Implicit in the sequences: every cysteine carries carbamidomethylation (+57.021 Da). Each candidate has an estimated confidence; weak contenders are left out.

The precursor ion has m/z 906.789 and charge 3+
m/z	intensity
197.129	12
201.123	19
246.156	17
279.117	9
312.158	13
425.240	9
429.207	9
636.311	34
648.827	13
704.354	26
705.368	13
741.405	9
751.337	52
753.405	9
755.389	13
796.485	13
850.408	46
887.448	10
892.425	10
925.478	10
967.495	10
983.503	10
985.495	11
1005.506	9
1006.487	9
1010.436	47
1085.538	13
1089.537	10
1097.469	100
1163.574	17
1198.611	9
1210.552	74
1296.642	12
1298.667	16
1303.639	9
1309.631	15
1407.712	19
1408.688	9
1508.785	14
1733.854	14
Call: ISNGGLEEGKPVDLVLSCVDNFEAR (high)
Modifications: only the fixed ones; Chemical formula: C116H188N32O41S; Calculated mass: 2717.3330 Da; Matched intensity: 70%; Measured neutral mass: 2717.345 Da
Annotated peaks:
197.129 → PV internal
201.123 → b2
246.156 → y2
312.158 → PVD internal
425.240 → PVDL internal
429.207 → b5
636.311 → y5
648.827 → b13++
705.368 → b14++
751.337 → y6
850.408 → y7
985.495 → b10
1010.436 → y8
1097.469 → y9
1163.574 → b22-H2O++
1210.552 → y10
1296.642 → b13
1309.631 → y11
1508.785 → b15
1733.854 → y15

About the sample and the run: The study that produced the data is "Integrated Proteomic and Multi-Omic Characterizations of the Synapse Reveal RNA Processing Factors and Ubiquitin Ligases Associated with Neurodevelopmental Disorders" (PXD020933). Organisms in this study: Homo sapiens and Mus musculus. Conditions of this sample: strain: hiPSC-derived induced neurons; material: induced neurons; time: 3 weeks; extract: postsynaptic density fraction. The proteins underwent trypsin digestion. Run on Q Exactive, fragmented with HCD.